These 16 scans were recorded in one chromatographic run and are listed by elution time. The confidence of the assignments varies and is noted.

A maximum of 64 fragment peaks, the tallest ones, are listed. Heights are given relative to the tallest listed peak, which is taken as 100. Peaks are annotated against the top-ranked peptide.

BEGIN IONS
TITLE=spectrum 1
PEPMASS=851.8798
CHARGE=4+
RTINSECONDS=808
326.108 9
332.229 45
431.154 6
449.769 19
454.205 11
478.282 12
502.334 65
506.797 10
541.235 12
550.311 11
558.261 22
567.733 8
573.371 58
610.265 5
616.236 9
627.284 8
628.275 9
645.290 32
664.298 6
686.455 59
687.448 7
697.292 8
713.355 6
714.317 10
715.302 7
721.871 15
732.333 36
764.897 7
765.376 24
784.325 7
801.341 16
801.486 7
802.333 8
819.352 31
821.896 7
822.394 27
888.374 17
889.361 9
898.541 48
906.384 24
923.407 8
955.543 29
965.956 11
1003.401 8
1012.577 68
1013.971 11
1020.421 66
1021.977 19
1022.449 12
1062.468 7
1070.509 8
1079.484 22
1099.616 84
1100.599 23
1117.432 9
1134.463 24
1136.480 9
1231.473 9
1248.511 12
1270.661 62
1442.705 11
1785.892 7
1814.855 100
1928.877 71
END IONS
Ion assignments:
332.229: y3
449.769: y9^2
454.205: b4-NH3
478.282: y10^2
502.334: y5
506.797: y11^2
541.235: b5-NH3
550.311: y12^2
558.261: b5
567.733: b11^2
573.371: y6
627.284: b6-H2O
628.275: b6-NH3
645.290: b6
686.455: y7
713.355: y16-NH3^2
714.317: b7-H2O
715.302: b7-NH3
721.871: y16^2
732.333: b7
765.376: y17^2
801.341: b8-H2O
801.486: y8
802.333: b8-NH3
819.352: b8
822.394: y18^2
888.374: b9-H2O
889.361: b9-NH3
898.541: y9
906.384: b9
955.543: y10
1003.401: b10-NH3
1012.577: y11
1020.421: b10
1021.977: y22^2
1099.616: y12
1117.432: b11-NH3
1134.463: b11
1231.473: b12-NH3
1248.511: b12
1270.661: y14
1442.705: y16
1814.855: y20
1928.877: y21
Putative peptide: KNNNSSSSSNNNNNNGNNSGN(deam)GNSGGPDLAGLGKK
P(correct): 95%

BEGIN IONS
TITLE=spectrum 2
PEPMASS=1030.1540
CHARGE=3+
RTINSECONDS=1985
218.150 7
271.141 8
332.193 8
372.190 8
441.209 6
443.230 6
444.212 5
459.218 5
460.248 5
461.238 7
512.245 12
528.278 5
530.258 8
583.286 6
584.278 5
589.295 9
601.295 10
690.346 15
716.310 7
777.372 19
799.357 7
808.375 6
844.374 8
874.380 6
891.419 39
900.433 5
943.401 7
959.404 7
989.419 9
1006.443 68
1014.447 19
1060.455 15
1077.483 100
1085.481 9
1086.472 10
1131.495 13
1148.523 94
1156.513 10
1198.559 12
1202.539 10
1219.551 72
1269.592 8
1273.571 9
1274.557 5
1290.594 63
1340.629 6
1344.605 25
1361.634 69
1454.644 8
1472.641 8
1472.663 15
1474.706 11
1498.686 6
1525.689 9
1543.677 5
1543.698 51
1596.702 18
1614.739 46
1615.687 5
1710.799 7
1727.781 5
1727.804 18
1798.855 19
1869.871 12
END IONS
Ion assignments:
218.150: y2
271.141: b3
332.193: y3
372.190: b4
441.209: b5-H2O
444.212: y4-NH3
459.218: b5
461.238: y4
512.245: b6-H2O
530.258: b6
583.286: b7-H2O
589.295: y5
601.295: b7
690.346: y6
777.372: y7
799.357: b16-NH3^2
844.374: b9
874.380: y8-NH3
891.419: y8
959.404: b10
989.419: y9-NH3
1006.443: y9
1060.455: y10-NH3
1077.483: y10
1131.495: y11-NH3
1148.523: y11
1202.539: y12-NH3
1219.551: y12
1273.571: y13-NH3
1290.594: y13
1344.605: b13
1361.634: y14
1454.644: b14-H2O
1472.663: b14
1474.706: y15
1525.689: b15-H2O
1543.698: b15
1614.739: b16
1710.799: b17-NH3
1727.804: b17
1798.855: b18
Putative peptide: AAQTSAADQDQKEQAAIAAAAADNSTQQ(deam)NAK
P(correct): 55%
Close rivals: AAQTSAADQDQKEQAAIAAAAADNSTQQN(deam)AK, probability 25%; AAQTSAADQDQKEQAAIAAAAADNSTQ(deam)QNAK, probability 15%

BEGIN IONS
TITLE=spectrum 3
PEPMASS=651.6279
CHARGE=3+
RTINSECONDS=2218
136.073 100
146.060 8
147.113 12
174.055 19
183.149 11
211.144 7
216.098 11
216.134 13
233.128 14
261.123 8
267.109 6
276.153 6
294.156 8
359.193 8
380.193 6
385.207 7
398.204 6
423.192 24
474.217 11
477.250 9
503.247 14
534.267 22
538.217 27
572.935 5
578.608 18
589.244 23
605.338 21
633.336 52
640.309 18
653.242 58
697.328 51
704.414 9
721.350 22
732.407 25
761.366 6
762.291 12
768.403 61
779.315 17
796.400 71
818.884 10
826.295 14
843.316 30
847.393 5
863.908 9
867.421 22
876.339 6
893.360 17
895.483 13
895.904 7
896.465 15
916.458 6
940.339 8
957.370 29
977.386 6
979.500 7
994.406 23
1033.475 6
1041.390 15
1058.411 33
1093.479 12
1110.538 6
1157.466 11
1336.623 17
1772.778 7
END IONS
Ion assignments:
136.073: Y immonium
147.113: y1
183.149: PI-CO internal
211.144: PI internal
216.098: TN internal
233.128: a2
261.123: b2
267.109: EH internal
276.153: y2
294.156: HGV internal
359.193: y3-CH4SO
380.193: IEH internal
423.192: y3
474.217: y4-CH4SO
503.247: b4
534.267: PIEHG internal
538.217: y4
589.244: y5-CH4SO
633.336: PIEHGV internal
640.309: b5
653.242: y5
697.328: b6
768.403: a7
779.315: y6-CH4SO
796.400: b7
826.295: y6-NH3
843.316: y6
893.360: y7-CH4SO
940.339: y7-NH3
957.370: y7
994.406: y8-CH4SO
1041.390: y8-NH3
1058.411: y8
1093.479: y9-CH4SO
1157.466: y9
1772.778: y15-NH3
Putative peptide: YPIEHGVVTNW(kyn)DDM(ox)EK
P(correct): 90%

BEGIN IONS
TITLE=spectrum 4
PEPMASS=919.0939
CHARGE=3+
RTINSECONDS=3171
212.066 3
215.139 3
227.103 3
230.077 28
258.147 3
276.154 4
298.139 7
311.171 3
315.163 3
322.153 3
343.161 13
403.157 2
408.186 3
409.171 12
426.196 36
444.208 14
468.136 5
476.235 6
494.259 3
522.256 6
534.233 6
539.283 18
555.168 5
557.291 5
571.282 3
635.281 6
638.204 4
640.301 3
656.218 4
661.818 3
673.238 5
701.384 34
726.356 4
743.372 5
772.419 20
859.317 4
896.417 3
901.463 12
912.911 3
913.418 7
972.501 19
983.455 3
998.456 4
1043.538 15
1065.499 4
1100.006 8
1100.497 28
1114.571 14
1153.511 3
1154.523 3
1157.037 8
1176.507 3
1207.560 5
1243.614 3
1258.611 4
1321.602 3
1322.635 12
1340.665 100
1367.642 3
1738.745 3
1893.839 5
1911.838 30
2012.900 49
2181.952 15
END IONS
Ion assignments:
212.066: b2-H2O
215.139: LT internal
227.103: EP internal
230.077: b2
258.147: y2-H2O
276.154: y2
298.139: PEA internal
315.163: a3
343.161: b3
426.196: b4-H2O
444.208: b4
476.235: y4
539.283: b5-H2O
557.291: b5
701.384: y6
743.372: b6
772.419: y7
901.463: y8
912.911: y18^2
913.418: prec-NH3^3
972.501: y9
1043.538: y10
1100.006: y21^2
1114.571: y11
1243.614: y12
1340.665: y13
1893.839: y19-H2O
1911.838: y19
2012.900: y20
2181.952: y21-NH3
Putative peptide: DNLTLWTSSD(-h2o)NGEPEAAAEAPKAEEK
P(correct): 50%
Close rivals: DNLTLWTSSDNGE(-h2o)PEAAAEAPKAEEK, probability 20%; DNLTLWTSS(-h2o)DNGEPEAAAEAPKAEEK, probability 15%

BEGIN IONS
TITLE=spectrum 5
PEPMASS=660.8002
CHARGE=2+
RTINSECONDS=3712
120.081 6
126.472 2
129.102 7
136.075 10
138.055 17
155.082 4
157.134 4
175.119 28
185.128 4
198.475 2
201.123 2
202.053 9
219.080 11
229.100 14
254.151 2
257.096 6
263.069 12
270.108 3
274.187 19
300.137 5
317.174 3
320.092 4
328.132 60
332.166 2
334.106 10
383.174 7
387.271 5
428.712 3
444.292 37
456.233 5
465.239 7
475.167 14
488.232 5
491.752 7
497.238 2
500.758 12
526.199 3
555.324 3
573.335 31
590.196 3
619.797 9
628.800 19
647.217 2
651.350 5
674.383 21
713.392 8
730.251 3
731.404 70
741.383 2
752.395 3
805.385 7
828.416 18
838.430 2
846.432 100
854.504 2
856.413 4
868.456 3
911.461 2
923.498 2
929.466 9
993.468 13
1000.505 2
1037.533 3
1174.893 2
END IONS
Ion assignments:
157.134: IA-CO internal
175.119: y1
185.128: IA internal
219.080: AM(ox) internal
229.100: a2
257.096: b2
263.069: M(ox)D internal
274.187: y2
300.137: a3
320.092: M(ox)DG internal
328.132: b3
332.166: IAM(ox) internal
334.106: AM(ox)D internal
387.271: y3
444.292: y4
465.239: y9-CH4SO^2
475.167: b4
488.232: y9-H2O^2
497.238: y9^2
526.199: b5-CH4SO
555.324: y5-H2O
573.335: y5
590.196: b5
628.800: prec-CH4SO^2
647.217: b6
674.383: y6
713.392: y7-H2O
730.251: b7-H2O
731.404: y7
828.416: y8-H2O
846.432: y8
929.466: y9-CH4SO
993.468: y9
1000.505: y10-CH4SO
Putative peptide: C(pyrocam)IAM(ox)DGTEGLVR
P(correct): 75%

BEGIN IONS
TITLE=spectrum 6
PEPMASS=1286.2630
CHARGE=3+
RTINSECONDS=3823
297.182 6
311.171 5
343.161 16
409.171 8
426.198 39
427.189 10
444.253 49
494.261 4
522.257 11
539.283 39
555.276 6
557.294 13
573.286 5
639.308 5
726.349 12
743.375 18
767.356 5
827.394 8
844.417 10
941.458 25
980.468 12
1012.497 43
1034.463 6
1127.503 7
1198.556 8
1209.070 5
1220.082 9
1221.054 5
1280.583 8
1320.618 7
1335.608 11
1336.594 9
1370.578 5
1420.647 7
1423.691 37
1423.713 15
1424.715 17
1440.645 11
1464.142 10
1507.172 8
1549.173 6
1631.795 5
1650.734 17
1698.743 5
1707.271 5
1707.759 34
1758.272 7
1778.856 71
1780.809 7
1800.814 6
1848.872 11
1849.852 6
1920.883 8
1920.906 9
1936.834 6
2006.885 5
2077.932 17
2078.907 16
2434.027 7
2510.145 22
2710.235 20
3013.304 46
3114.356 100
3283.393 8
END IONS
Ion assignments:
311.171: APAA internal
343.161: b3
426.198: b4-H2O
427.189: b4-NH3
444.253: y4
539.283: b5-H2O
555.276: y5-H2O
557.294: b5
573.286: y5
726.349: b6-NH3
743.375: b6
827.394: b7-NH3
844.417: b7
941.458: y9
1012.497: y10
1127.503: y11
1198.556: y12
1209.070: y25^2
1280.583: prec-NH3^3
1423.713: y14
1424.715: y14 isotope
1440.645: b13
1507.172: b30^2
1549.173: y32-NH3^2
1650.734: y33^2
1698.743: b34-NH3^2
1707.271: b34^2
1778.856: y17
1849.852: y18
1920.906: y19
1936.834: b19
2078.907: b21
2434.027: b24
2710.235: y28
3013.304: y31
3114.356: y32
3283.393: y33-NH3
Putative peptide: DNLTLWTSSEAEAPAAAGEAAPEEPKADAPAAEEPKAE + a sodium ion in place of a proton (+21.982 Da) (site open)
P(correct): 40%

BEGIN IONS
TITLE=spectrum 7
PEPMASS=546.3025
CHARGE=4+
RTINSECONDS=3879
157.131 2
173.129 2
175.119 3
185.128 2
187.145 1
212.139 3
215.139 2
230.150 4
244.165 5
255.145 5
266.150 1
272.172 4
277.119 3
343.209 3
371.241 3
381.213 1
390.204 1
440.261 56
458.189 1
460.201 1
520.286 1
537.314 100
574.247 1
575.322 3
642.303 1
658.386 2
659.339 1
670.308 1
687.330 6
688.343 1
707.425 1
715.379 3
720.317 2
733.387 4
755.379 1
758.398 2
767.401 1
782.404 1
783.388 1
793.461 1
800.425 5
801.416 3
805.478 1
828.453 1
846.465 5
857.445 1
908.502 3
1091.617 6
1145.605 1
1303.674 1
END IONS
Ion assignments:
175.119: y1
187.145: LT-CO internal
212.139: b2-H2O
215.139: LT internal
230.150: b2
255.145: y2-NH3
266.150: PPA internal
272.172: y2
277.119: FE internal
343.209: y3
390.204: FEL internal
440.261: y4
458.189: DN(deam)NL internal
460.201: b4
520.286: y5-NH3
537.314: y5
574.247: b5
659.339: a6
670.308: b6-NH3
687.330: b6
707.425: y7
782.404: b7-H2O
783.388: b7-NH3
857.445: b8
Putative peptide: TKDN(deam)NLLGKFELTGIPPAPR
P(correct): 85%
Close rivals: TKDNN(deam)LLGKFELTGIPPAPR, probability 10%

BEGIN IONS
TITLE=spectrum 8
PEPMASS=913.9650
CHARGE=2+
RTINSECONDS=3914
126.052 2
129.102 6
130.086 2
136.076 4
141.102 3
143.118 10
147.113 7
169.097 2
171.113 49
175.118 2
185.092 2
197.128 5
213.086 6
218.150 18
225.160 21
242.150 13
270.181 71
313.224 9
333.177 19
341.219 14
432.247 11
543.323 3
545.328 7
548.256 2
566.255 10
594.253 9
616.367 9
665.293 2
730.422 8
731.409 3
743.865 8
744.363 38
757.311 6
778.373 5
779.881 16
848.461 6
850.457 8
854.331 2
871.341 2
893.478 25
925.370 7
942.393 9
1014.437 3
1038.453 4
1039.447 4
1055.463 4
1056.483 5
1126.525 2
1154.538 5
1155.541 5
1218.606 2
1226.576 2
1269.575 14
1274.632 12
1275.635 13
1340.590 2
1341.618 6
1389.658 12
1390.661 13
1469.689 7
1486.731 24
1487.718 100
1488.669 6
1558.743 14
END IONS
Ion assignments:
129.102: y1-H2O
130.086: y1-NH3
136.076: Y immonium
141.102: AP-CO internal
143.118: a2
147.113: y1
169.097: AP internal
171.113: b2
185.092: PD-CO internal
213.086: PD internal
218.150: y2
242.150: AVA internal
270.181: b3
313.224: a4
333.177: y3
341.219: b4
432.247: y4
545.328: y5
616.367: y6
743.865: y15^2
893.478: y8
1274.632: y13
1275.635: y13 isotope
1389.658: y14
1390.661: y14 isotope
1469.689: y15-NH3
1486.731: y15
Putative peptide: VAVAPDGN(-nh3)GGIYNALVDAK
P(correct): 70%

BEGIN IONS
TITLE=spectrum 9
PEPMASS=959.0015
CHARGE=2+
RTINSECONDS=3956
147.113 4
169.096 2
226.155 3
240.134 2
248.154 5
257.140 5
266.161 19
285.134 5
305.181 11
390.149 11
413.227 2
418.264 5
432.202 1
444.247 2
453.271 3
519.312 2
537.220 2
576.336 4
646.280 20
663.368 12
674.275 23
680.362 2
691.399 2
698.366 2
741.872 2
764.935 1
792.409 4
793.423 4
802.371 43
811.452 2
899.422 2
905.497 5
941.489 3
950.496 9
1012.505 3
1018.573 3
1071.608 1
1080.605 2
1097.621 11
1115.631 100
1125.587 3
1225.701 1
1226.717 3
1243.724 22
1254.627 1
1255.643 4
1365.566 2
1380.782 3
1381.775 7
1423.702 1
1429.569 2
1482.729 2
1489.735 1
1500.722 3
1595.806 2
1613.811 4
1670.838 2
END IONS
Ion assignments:
147.113: y1
226.155: KP internal
257.140: FH-CO internal
266.161: HK internal
285.134: FH internal
305.181: y3
390.149: b3
413.227: FHK internal
418.264: y4
432.202: FFH internal
444.247: y9-H2O^2
453.271: PLLE internal
519.312: y5
537.220: b4
576.336: y6
646.280: a5
663.368: y7
674.275: b5
792.409: y8
802.371: b6
899.422: b7
905.497: y9
950.496: prec-NH3^2
1012.505: b8
1018.573: y10
1097.621: y11-H2O
1115.631: y11
1125.587: b9
1225.701: y12-H2O
1243.724: y12
1254.627: b10
1380.782: y13
1595.806: b14-NH3
Putative peptide: C(pyrocam)VFFHKPLLESGTLGTK
P(correct): 70%

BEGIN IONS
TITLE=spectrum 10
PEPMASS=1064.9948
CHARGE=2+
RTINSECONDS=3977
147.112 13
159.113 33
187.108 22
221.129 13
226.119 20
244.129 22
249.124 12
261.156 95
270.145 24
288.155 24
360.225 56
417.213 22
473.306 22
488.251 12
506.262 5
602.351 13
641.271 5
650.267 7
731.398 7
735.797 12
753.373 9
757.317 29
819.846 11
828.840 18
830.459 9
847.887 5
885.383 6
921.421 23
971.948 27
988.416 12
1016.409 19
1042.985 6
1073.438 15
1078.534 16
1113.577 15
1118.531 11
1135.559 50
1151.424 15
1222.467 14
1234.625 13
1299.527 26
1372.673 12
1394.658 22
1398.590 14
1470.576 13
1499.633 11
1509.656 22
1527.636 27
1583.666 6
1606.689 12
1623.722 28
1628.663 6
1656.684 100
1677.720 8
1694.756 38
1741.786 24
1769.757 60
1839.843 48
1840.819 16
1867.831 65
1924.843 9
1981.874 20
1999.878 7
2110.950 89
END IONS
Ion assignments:
147.112: y1
159.113: a2
187.108: b2
221.129: TF-CO internal
244.129: y2-NH3
249.124: TF internal
261.156: y2
270.145: b3-H2O
288.155: b3
360.225: y3
417.213: b4-H2O
473.306: y4
488.251: b5-H2O
506.262: b5
602.351: y5
731.398: y6
757.317: b7
830.459: y7
847.887: y15^2
921.421: y16^2
971.948: y17^2
988.416: a9
1016.409: b9
1073.438: b10
1113.577: y10
1299.527: b12
1372.673: y12
1398.590: b13
1527.636: b14
1606.689: y14-NH3
1623.722: y14
1656.684: b15
1677.720: y15-NH3
1694.756: y15
1769.757: b16
1924.843: y17-H2O
Putative peptide: SVTFANDC(cam)VGPEVEEIVNK plus a sodium ion in place of a proton (+21.982 Da), site not determined
P(correct): 90%

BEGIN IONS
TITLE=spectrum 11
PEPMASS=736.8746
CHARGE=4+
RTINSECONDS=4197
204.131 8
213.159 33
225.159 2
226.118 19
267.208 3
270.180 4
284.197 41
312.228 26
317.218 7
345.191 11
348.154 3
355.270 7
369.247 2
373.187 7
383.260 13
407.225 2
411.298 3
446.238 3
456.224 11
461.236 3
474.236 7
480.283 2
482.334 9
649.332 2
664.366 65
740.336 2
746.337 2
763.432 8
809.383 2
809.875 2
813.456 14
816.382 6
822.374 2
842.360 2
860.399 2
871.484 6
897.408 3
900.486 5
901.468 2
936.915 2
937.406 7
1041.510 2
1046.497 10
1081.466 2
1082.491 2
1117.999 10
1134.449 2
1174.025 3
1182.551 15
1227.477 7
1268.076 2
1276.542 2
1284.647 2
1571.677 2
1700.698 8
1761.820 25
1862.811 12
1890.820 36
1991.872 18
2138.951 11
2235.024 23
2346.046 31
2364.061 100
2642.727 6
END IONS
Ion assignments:
204.131: y2
213.159: VL internal
226.118: PGA internal
270.180: VAV internal
284.197: LVA internal
312.228: b3
317.218: y3
348.154: PSY internal
373.187: PGAF internal
411.298: b4
461.236: PSYL internal
474.236: PGAFT internal
480.283: y4
482.334: b5
664.366: y6
763.432: y7
897.408: y13^2
900.486: y8
936.915: y14-H2O^2
937.406: y14-NH3^2
1174.025: y19-NH3^2
1182.551: y19^2
1284.647: y11
1890.820: y14
1991.872: y15
2138.951: y16
2346.046: y19-H2O
2364.061: y19
Putative peptide: VVLVAVPGAFTPTC(gsh)QQQHVPSYLGK
P(correct): 85%

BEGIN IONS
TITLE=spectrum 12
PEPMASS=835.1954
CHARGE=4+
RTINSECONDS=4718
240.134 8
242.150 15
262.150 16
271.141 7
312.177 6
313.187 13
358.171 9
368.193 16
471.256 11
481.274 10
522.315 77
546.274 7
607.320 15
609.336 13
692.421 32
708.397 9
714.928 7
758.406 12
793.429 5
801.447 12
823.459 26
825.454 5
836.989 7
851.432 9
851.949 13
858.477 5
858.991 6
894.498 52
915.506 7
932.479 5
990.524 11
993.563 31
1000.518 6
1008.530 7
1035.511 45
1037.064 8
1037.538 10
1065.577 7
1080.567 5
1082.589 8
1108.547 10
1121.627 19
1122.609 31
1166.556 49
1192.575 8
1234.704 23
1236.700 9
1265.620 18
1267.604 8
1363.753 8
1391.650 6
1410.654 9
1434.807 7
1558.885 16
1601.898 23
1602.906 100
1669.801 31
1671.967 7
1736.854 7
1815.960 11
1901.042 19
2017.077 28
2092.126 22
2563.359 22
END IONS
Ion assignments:
240.134: PAA internal
242.150: b2
271.141: AAQ internal
312.177: y2
313.187: AQL internal
368.193: PAAQ internal
481.274: PAAQL internal
522.315: y4
607.320: b5
609.336: PAAQLQ internal
692.421: y6
801.447: y15^2
823.459: y7
894.498: y8
915.506: y17^2
993.563: y9
1035.511: b9
1037.064: y20^2
1121.627: y10
1166.556: b10
1234.704: y11
1265.620: b11
1391.650: b13-H2O
1601.898: y15
1736.854: b16
Putative peptide: LQVEHPTTEMVSGVN(deam)LPAAQLQVAMGIPLHR
P(correct): 70%
Close rivals: LQVEHPTTEMVSGVNLPAAQLQVAMGIPLHR selected as M+1, probability 15%

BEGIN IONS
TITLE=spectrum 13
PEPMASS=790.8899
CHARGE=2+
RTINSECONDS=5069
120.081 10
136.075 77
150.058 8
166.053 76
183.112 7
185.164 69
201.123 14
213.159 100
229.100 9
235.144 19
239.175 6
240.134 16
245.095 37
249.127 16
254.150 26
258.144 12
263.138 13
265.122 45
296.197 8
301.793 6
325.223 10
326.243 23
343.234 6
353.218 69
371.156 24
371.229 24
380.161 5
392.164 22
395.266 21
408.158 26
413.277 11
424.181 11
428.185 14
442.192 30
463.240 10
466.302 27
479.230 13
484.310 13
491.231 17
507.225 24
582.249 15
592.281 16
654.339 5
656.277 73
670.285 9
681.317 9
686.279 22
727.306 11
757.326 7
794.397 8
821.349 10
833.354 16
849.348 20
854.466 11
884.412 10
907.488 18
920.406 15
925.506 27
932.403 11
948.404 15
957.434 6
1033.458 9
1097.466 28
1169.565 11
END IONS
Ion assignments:
136.075: Y immonium
166.053: y1
185.164: a2
201.123: y2-CH4SO
213.159: b2
229.100: PM internal
235.144: YV-CO internal
263.138: YV internal
265.122: y2
326.243: b3
371.156: PSAD internal
392.164: PMY internal
395.266: b4-H2O
413.277: b4
428.185: y3
442.192: PSADA internal
466.302: b5-H2O
484.310: b5
491.231: PMYV internal
592.281: y5-CH4SO
656.277: y5
727.306: y6
854.466: b9
907.488: b10-H2O
925.506: b10
1033.458: y10-CH4SO
1097.466: y10
Putative peptide: VIISAPSADAPMYVM(ox)
P(correct): 99%

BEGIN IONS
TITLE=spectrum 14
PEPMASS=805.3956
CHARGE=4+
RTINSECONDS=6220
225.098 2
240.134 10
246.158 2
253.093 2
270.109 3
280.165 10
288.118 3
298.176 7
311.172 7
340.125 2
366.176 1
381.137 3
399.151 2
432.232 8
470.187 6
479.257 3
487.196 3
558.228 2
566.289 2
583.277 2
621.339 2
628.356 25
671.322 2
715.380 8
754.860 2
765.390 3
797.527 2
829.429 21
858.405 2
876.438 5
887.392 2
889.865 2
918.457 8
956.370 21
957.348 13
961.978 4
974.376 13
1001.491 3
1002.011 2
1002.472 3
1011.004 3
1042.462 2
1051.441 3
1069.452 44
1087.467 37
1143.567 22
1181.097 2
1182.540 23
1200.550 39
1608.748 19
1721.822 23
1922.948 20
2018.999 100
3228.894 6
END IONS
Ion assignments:
225.098: SH internal
246.158: y2
253.093: HD internal
270.109: b3-H2O
280.165: LPS-H2O internal
288.118: b3
298.176: LPS internal
340.125: SHD internal
366.176: HDL internal
399.151: b4-H2O
432.232: y3
470.187: b5-H2O
479.257: HDLL internal
487.196: FSHD internal
628.356: y5
715.380: y6
829.429: y7
956.370: b9-H2O
974.376: b9
1001.491: y17-NH3^2
1069.452: b10-H2O
1087.467: b10
1143.567: y9
1182.540: b11-H2O
1200.550: b11
1608.748: y13
1721.822: y14
2018.999: y17
Putative peptide: EASEAFSHDLLPSLLTLNDWQNSPVWAR, carrying a sodium ion in place of a proton (+21.982 Da) at an undetermined site
P(correct): 40%

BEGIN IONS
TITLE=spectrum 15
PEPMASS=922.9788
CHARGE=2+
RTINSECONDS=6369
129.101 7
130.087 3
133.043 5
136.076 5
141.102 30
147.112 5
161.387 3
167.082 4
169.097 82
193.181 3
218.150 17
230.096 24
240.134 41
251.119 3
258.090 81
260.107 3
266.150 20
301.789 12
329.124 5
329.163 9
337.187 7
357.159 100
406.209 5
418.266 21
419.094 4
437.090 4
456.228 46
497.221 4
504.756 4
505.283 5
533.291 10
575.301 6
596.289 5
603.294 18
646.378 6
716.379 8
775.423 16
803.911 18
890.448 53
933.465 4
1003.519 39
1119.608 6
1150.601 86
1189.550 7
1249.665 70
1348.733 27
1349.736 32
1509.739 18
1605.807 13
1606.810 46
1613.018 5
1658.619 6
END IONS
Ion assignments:
129.101: y1-H2O
130.087: y1-NH3
133.043: C(cam) immonium
141.102: a2
147.112: y1
169.097: b2
218.150: y2
230.096: PC(cam)-CO internal
240.134: b3
258.090: PC(cam) internal
260.107: C(cam)V internal
337.187: b4
357.159: PC(cam)V internal
418.266: y4
456.228: PC(cam)VV internal
497.221: b5
533.291: y5
596.289: b6
603.294: PC(cam)VVF internal
646.378: y6
716.379: PC(cam)VVFL internal
775.423: y7
890.448: y8
1003.519: y9
1150.601: y10
1249.665: y11
1348.733: y12
1349.736: y12 isotope
1605.807: y14
Putative peptide: (+26)-AAAPC(cam)VVFLDELDSIAK
P(correct): 85%

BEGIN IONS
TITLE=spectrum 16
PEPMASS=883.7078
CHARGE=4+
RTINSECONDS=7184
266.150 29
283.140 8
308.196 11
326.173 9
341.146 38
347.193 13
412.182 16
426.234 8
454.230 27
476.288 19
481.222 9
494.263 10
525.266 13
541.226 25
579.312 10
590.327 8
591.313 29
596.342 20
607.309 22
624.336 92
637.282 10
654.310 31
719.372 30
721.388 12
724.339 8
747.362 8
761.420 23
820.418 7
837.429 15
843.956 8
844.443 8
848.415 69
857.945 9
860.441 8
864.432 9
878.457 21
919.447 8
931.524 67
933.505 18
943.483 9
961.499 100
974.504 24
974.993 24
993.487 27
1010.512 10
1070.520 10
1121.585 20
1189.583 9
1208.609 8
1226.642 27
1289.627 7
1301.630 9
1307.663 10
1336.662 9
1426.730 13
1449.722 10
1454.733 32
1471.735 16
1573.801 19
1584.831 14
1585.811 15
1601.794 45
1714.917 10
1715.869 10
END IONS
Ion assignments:
266.150: PPA internal
283.140: PAN internal
308.196: LPP internal
326.173: PID internal
341.146: PDQ internal
347.193: y4
412.182: APDQ internal
454.230: PDQL internal
476.288: PPLPA internal
481.222: WFF internal
494.263: y5
541.226: PANEE internal
590.327: PPLPAN internal
591.313: PPAPID internal
596.342: a6
607.309: b6-NH3
624.336: b6
654.310: PANEEL internal
721.388: b7
931.524: b9
974.504: y18^2
1070.520: y9
1208.609: y22-NH3^2
1454.733: y27^2
1471.735: b14
1584.831: b15
1585.811: y14
Putative peptide: VAPDQLPPLPANEELPPAPIDSSIDKWFFISGA
P(correct): 90%

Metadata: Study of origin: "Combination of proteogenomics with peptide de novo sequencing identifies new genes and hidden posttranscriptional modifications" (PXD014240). The sample was taken from Sordaria macrospora. The sample: strain: R19027 (wild type); genotype: wild type; genome: PRJNA391581; material: mycelium; time: 7 days; medium: BMM liquid medium; method: trypsin digestion, pH 8. The peptides come from proteins digested with trypsin.